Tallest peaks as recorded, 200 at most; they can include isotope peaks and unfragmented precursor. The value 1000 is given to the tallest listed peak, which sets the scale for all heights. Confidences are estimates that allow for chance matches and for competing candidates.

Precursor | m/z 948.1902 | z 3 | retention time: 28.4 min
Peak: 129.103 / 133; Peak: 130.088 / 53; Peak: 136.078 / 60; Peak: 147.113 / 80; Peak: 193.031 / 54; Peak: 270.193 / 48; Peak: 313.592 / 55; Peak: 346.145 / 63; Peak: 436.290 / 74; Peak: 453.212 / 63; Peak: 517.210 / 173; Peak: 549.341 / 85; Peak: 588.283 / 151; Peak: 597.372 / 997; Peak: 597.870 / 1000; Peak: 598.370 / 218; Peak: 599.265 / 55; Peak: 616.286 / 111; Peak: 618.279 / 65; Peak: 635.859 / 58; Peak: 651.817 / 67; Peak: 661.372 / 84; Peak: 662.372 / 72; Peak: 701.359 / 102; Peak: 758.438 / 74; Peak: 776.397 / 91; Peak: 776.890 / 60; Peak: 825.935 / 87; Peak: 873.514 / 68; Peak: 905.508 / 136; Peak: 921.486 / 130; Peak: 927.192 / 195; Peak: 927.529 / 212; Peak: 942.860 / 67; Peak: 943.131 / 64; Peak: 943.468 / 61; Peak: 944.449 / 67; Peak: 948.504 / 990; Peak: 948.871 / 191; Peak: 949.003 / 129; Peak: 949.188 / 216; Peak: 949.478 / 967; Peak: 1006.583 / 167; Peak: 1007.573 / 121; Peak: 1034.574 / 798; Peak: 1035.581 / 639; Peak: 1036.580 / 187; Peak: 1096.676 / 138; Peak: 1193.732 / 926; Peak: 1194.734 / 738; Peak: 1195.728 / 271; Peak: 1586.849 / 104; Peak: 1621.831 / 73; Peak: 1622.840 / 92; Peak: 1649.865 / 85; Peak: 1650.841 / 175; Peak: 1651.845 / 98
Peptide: YVRLEPYIPTM[Oxidation]NGVPPLKAQEIGLK, 90%
Elemental formula: C131H212N32O36S
Monoisotopic mass: 2841.5463 Da
Error: +0.9 ppm
Matched intensity: 58%
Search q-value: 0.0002
Protein match: 2Fe-2S ferredoxin-type iron-sulfur binding domain protein (DEACI_1302, A0A8S0WPD4)
Order taken from the database: Y1-E5, P6-Y7, P9-V14, P16-K18, A19-L24
Ions assigned:
y11²⁺ isotope 597.87
y11²⁺ 597.37
y11 1193.73
b8 1034.57
y11 isotope 1194.73
b8 isotope 1035.58
y11 2nd isotope 1195.73
y11²⁺ 2nd isotope 598.37
b8 2nd isotope 1036.58
internal-PTM[Oxidation]NG 517.21
a8 1006.58
y10 1096.68
y1-H2O 129.10
b7 921.49
b14 1649.87
b5 661.37
y1 147.11
y7 758.44
b5 isotope 662.37
internal-PTM[Oxidation] 346.15
imm Y 136.08
y1-NH3 130.09
internal-RL 270.19

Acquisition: The sample was prepared from Acididesulfobacillus acetoxydans. Sample conditions: strain: DSM 29876; material: cells; medium: anoxic basal medium with glycerol and yeast extract; time: mid-exponential phase; treatment: nitrate as electron acceptor (20 mM nitrate). The protease here was trypsin. For these measurements the instrument was Orbitrap Exploris 480 and fragmentation was done by HCD.